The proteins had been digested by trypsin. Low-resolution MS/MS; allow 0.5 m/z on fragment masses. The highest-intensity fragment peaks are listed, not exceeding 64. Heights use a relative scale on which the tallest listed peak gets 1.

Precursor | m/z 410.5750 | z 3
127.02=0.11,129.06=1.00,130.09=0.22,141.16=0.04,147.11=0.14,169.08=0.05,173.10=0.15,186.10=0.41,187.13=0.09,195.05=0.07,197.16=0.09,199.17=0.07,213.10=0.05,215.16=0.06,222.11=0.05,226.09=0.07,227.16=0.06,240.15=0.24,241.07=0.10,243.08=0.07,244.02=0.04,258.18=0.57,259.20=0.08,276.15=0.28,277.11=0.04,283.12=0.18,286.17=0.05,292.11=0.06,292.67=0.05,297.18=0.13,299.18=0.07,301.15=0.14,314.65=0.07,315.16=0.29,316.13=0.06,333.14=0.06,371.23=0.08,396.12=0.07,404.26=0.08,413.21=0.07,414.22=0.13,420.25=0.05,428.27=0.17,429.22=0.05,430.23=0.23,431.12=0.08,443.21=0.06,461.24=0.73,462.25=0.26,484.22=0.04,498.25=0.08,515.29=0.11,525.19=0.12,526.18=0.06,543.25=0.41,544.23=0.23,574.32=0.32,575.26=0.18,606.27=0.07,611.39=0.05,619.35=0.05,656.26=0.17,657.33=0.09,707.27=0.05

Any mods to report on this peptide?
No reportable modification.

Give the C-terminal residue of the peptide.
Residue: lysine (K).

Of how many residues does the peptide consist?
Residues: 11.

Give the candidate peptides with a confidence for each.
1. GDKELLIGKEK [high, 99%]

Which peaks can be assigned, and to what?
129.06 y1-H2O, 147.11 y1, 173.10 b2, 258.18 y2-H2O, 276.15 y2, 283.12 b3-H2O, 301.15 b3, 404.26 y3, 413.21 b4-NH3, 414.22 b8 2+, 430.23 b4, 431.12 b4 isotope, 443.21 y4-H2O, 461.24 y4, 462.25 y4 isotope, 543.25 b5, 574.32 y5, 656.26 b6, 657.33 b6 isotope

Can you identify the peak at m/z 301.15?
m/z 301.15 is identified as b3, representing the first 3 residues (GDK), charge 1+.

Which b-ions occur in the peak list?
b2, b3, b4, b5, b6 and b8.

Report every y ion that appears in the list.
y1, y2, y3, y4 and y5.

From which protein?
Fibrinogen alpha chain (Fga, E9PV24), residues 385 to 395; the same sequence is also encoded elsewhere (other genes: 1).